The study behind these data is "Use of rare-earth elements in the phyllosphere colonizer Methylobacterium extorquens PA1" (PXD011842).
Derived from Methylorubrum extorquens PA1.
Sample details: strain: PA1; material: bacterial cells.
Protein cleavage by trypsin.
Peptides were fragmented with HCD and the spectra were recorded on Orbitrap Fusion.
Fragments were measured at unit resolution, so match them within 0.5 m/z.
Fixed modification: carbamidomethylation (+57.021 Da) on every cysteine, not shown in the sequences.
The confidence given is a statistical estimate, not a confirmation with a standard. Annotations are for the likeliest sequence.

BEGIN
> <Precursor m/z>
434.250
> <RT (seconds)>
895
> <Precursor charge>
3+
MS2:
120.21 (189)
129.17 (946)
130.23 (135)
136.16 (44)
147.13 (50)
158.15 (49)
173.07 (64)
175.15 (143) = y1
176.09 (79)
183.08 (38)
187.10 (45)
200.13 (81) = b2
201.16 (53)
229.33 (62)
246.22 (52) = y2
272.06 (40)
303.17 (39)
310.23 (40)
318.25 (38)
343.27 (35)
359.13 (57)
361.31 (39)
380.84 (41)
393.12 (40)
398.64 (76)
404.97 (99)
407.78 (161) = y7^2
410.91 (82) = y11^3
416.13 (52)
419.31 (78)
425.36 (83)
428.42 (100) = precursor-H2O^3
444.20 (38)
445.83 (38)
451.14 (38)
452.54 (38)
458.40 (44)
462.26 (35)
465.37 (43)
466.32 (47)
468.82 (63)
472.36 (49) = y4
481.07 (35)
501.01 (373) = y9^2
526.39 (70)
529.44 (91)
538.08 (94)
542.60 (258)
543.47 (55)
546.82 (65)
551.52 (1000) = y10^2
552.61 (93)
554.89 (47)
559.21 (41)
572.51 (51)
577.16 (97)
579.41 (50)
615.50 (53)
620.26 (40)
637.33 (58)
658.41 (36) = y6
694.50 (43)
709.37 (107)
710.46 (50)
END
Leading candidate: AKTADRDALLAR, 0.99
Mods: none; Molecular formula: C54H97N19O18; Calculated monoisotopic mass: 1299.7259 Da; Intensity explained: 33%; Bonds covered: 8 of 11; Neutral mass: 1299.728 Da; Residues whose order the peaks leave open: A4-D5, D7-A8